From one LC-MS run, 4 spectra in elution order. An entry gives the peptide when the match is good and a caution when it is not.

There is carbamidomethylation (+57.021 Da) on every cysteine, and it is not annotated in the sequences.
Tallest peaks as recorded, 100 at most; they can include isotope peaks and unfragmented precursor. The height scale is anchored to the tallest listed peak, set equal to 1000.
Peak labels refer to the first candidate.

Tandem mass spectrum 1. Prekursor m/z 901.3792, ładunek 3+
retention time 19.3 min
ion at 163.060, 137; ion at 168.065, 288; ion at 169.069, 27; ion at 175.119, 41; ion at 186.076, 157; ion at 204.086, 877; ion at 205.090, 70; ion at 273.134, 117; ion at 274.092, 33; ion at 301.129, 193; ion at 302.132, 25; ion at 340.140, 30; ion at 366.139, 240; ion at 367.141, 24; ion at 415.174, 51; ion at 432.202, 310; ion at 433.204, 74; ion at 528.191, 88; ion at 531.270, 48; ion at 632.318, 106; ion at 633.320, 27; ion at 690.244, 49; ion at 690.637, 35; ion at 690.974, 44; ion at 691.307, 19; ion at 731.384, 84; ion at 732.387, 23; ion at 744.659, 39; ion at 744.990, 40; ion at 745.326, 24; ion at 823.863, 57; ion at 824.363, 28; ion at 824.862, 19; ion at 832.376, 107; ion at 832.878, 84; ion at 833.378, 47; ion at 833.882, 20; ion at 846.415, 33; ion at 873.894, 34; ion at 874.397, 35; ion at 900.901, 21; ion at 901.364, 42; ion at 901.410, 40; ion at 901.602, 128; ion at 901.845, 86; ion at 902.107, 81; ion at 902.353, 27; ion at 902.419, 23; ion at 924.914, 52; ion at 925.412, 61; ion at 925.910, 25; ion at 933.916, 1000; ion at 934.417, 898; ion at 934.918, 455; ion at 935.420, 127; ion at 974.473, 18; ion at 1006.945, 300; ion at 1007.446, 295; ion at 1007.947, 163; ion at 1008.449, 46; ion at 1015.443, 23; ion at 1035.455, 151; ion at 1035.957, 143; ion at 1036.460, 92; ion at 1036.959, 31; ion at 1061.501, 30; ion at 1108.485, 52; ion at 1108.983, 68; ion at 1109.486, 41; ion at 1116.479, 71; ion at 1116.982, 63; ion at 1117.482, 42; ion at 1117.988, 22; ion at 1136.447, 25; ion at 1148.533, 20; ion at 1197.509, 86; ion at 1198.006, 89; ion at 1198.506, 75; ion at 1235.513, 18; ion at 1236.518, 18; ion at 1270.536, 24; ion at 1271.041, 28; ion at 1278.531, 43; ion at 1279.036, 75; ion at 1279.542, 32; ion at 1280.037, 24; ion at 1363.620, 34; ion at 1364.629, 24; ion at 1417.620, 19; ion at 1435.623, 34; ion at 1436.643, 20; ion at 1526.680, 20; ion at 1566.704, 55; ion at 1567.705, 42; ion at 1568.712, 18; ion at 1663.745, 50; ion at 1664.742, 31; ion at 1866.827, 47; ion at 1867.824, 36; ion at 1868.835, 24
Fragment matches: 168.065 (oxonium HexNAc-2H2O); 169.069 (oxonium HexNAc-2H2O 13C); 175.119 (y1); 186.076 (oxonium HexNAc-H2O); 204.086 (oxonium HexNAc); 205.090 (oxonium HexNAc 13C); 273.134 (a2); 301.129 (b2); 302.132 (b2 13C); 366.139 (oxonium HexHexNAc); 367.141 (oxonium HexHexNAc 13C); 415.174 (y3-17); 432.202 (y3); 433.204 (y3 13C); 528.191 (oxonium Hex2HexNAc); 531.270 (y4); 632.318 (y5); 633.320 (y5 13C); 690.637 (Y2^3+); 690.974 (Y2^3+ 13C); 691.307 (Y2^3+ 13C2); 731.384 (y6); 732.387 (y6 13C); 744.659 (Y3^3+); 744.990 (Y3^3+ 13C); 745.326 (Y3^3+ 13C2); 832.376 (Y0^2+); 832.878 (Y0^2+ 13C); 833.378 (Y0^2+ 13C2); 833.882 (Y0^2+ 13C3); 846.415 (y7); 933.916 (Y1^2+); 934.417 (Y1^2+ 13C); 934.918 (Y1^2+ 13C2); 935.420 (Y1^2+ 13C3); 974.473 (y8); 1006.945 (Y1+Fuc^2+); 1007.446 (Y1+Fuc^2+ 13C); 1007.947 (Y1+Fuc^2+ 13C2); 1008.449 (Y1+Fuc^2+ 13C3); 1035.455 (Y2^2+); 1035.957 (Y2^2+ 13C); 1036.460 (Y2^2+ 13C2); 1036.959 (Y2^2+ 13C3); 1061.501 (y9); 1108.485 (Y2+Fuc^2+); 1108.983 (Y2+Fuc^2+ 13C); 1109.486 (Y2+Fuc^2+ 13C2); 1148.533 (y10); 1197.509 (Y4^2+); 1198.006 (Y4^2+ 13C); 1198.506 (Y4^2+ 13C2); 1278.531 (Y5^2+); 1279.036 (Y5^2+ 13C); 1279.542 (Y5^2+ 13C2); 1280.037 (Y5^2+ 13C3); 1363.620 (y12); 1364.629 (y12 13C); 1526.680 (y13); 1663.745 (Y0); 1664.742 (Y0 13C); 1866.827 (Y1); 1867.824 (Y1 13C); 1868.835 (Y1 13C2)
First choice: HYTN(HexNAc2Hex3Fuc1)SSQDVTVPCR, fairly high, 90%

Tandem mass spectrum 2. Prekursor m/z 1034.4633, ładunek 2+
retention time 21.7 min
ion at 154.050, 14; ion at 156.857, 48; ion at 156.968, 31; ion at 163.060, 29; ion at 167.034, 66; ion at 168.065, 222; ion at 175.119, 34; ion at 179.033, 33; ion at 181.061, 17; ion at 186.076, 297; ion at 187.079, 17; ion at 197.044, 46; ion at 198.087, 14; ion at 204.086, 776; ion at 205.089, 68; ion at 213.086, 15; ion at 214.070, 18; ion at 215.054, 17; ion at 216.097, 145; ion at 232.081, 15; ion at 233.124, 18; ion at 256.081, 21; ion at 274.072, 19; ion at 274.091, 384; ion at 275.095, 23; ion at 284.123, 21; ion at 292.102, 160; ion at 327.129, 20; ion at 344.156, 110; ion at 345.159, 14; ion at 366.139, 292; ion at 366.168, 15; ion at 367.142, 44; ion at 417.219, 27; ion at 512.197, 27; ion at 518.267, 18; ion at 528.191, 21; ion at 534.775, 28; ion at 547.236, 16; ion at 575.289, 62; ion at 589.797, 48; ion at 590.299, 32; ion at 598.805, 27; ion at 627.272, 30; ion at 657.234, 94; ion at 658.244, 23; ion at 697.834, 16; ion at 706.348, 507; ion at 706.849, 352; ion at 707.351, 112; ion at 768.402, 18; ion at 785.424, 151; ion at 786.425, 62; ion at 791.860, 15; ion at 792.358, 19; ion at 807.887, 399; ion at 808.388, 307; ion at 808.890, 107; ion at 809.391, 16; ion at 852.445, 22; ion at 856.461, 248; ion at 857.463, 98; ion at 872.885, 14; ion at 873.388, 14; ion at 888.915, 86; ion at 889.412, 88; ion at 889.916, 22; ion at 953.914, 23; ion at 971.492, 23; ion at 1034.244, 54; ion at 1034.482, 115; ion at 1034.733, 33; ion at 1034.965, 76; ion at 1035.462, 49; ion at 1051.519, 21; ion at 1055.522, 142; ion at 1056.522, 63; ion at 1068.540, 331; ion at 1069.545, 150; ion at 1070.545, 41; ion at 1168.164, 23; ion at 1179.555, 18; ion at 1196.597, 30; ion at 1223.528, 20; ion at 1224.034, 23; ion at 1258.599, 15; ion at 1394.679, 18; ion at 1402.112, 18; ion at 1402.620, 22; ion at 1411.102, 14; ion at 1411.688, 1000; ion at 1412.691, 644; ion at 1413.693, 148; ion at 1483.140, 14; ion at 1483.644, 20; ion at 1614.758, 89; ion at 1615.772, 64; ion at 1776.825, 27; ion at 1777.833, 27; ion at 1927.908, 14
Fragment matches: 168.065 (oxonium HexNAc-2H2O); 175.119 (y1); 186.076 (oxonium HexNAc-H2O); 187.079 (oxonium HexNAc-H2O 13C); 198.087 (b2-18); 204.086 (oxonium HexNAc); 205.089 (oxonium HexNAc 13C); 213.086 (PD internal); 216.097 (b2); 274.091 (oxonium NeuAc-H2O); 275.095 (oxonium NeuAc-H2O 13C); 284.123 (PDA internal); 292.102 (oxonium NeuAc); 327.129 (b3-17); 344.156 (b3); 345.159 (b3 13C); 366.139 (oxonium HexHexNAc); 367.142 (oxonium HexHexNAc 13C); 417.219 (y4); 518.267 (y5); 534.775 (y11^2+); 575.289 (y6); 589.797 (y12-18^2+); 590.299 (y12-18^2+ 13C); 598.805 (y12^2+); 627.272 (b6); 657.234 (oxonium HexHexNAcNeuAc); 706.348 (Y0^2+); 706.849 (Y0^2+ 13C); 707.351 (Y0^2+ 13C2); 768.402 (y8-17); 785.424 (y8); 786.425 (y8 13C); 807.887 (Y1^2+); 808.388 (Y1^2+ 13C); 808.890 (Y1^2+ 13C2); 809.391 (Y1^2+ 13C3); 856.461 (y9); 857.463 (y9 13C); 971.492 (y10); 1051.519 (y11-17); 1068.540 (y11); 1069.545 (y11 13C); 1070.545 (y11 13C2); 1196.597 (y12); 1411.688 (Y0); 1412.691 (Y0 13C); 1413.693 (Y0 13C2); 1614.758 (Y1); 1615.772 (Y1 13C)
First choice: SQQPDAPLGTGANR + O-linked sugar of composition HexNAc1Hex1NeuAc1 (+656.228 Da) (site open), fairly high, 90%

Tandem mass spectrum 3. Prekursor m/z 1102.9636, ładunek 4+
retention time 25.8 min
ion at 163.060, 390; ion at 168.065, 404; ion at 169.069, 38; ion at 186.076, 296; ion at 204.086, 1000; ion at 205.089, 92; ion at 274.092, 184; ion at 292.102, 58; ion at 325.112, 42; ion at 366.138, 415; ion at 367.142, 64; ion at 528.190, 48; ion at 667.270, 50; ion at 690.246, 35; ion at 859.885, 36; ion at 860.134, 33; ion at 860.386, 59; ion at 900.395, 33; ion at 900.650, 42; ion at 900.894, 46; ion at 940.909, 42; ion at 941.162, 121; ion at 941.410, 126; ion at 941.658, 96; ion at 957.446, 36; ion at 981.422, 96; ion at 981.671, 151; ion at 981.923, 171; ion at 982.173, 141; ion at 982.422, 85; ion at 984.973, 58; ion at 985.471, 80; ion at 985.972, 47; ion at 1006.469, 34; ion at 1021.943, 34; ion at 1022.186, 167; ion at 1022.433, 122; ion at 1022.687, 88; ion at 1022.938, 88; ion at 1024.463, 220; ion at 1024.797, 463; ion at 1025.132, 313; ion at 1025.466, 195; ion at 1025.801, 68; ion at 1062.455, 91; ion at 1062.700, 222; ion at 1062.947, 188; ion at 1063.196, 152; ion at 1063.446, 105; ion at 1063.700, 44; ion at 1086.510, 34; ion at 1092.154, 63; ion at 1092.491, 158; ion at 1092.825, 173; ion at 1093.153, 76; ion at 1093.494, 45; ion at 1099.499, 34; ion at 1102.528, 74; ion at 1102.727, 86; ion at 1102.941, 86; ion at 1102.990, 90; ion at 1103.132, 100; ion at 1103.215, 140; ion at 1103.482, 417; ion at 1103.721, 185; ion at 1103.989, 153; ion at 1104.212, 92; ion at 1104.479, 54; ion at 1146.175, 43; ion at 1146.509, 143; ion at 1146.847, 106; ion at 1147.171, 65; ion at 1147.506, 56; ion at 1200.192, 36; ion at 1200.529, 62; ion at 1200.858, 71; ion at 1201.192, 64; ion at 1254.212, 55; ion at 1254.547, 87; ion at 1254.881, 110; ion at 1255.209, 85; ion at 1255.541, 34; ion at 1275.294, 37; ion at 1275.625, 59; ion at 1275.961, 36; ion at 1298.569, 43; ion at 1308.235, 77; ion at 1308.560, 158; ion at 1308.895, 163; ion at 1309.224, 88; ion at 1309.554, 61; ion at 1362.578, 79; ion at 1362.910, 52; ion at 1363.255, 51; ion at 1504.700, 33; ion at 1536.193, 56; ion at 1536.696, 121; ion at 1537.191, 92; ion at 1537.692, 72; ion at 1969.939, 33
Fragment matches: 168.065 (oxonium HexNAc-2H2O); 169.069 (oxonium HexNAc-2H2O 13C); 186.076 (oxonium HexNAc-H2O); 204.086 (oxonium HexNAc); 205.089 (oxonium HexNAc 13C); 366.138 (oxonium HexHexNAc); 367.142 (oxonium HexHexNAc 13C); 528.190 (oxonium Hex2HexNAc); 667.270 (y6); 859.885 (Y3^4+); 860.134 (Y3^4+ 13C); 860.386 (Y3^4+ 13C2); 900.395 (Y4^4+); 900.650 (Y4^4+ 13C); 900.894 (Y4^4+ 13C2); 940.909 (Y5^4+); 941.162 (Y5^4+ 13C); 941.410 (Y5^4+ 13C2); 941.658 (Y5^4+ 13C3); 985.471 (b20-18^2+); 985.972 (b20-18^2+ 13C); 1024.463 (Y1^3+); 1024.797 (Y1^3+ 13C); 1025.132 (Y1^3+ 13C2); 1025.466 (Y1^3+ 13C3); 1092.154 (Y2^3+); 1092.491 (Y2^3+ 13C); 1092.825 (Y2^3+ 13C2); 1093.153 (Y2^3+ 13C3); 1146.175 (Y3^3+); 1146.509 (Y3^3+ 13C); 1146.847 (Y3^3+ 13C2); 1200.192 (Y4^3+); 1200.529 (Y4^3+ 13C); 1200.858 (Y4^3+ 13C2); 1201.192 (Y4^3+ 13C3); 1254.212 (Y5^3+); 1254.547 (Y5^3+ 13C); 1254.881 (Y5^3+ 13C2); 1255.209 (Y5^3+ 13C3); 1298.569 (y13); 1536.193 (Y1^2+); 1536.696 (Y1^2+ 13C); 1537.191 (Y1^2+ 13C2); 1537.692 (Y1^2+ 13C3); 1969.939 (b20-18)
First choice: LPNNHSTASPLGM(ox)PHGAAAFVDTCSGDK with an N-glycan of about 1541 Da, composition not settled, fairly high, 90%

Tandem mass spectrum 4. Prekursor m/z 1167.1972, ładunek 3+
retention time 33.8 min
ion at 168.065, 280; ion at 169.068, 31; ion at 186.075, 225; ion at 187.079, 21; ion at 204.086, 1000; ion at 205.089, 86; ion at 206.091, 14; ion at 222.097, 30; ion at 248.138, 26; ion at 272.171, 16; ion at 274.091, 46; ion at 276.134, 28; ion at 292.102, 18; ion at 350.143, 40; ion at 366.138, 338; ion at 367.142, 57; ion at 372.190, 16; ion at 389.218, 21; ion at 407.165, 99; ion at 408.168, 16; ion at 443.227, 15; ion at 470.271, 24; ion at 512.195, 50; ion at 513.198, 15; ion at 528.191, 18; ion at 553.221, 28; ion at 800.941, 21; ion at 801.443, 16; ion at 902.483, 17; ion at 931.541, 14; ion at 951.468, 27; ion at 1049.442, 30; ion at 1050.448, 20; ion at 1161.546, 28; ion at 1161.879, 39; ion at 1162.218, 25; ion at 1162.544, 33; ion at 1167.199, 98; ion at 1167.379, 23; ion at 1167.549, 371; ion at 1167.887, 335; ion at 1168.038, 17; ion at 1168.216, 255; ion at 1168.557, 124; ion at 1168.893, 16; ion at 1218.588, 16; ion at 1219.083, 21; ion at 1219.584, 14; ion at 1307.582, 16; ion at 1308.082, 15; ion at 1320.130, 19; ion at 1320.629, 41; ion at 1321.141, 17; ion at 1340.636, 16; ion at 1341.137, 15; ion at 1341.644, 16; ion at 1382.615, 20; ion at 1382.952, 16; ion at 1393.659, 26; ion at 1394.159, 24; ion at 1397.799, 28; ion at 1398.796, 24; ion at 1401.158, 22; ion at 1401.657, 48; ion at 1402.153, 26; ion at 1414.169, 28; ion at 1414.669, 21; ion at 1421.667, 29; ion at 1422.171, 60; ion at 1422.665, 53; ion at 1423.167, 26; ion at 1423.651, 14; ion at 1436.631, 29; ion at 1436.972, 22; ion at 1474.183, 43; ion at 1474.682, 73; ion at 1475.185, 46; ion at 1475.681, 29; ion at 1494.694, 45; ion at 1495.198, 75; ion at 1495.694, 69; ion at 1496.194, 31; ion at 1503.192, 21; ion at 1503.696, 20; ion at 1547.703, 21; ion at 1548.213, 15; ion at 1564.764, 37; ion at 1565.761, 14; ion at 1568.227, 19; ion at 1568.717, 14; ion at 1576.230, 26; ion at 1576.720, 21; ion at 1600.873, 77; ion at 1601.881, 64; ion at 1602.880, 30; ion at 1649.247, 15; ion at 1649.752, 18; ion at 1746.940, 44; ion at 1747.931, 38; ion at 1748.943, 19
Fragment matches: -
First choice: unidentified

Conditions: Tissue samples come in paired C and N pieces from nine donors (G2–G10), possibly cancer and adjacent normal tissue. Plasma and RB samples were processed in triplicate with additional pretreatment variants (SMSC, RPR). Enzyme used for proteolysis: trypsin. The fragmentation method was HCD.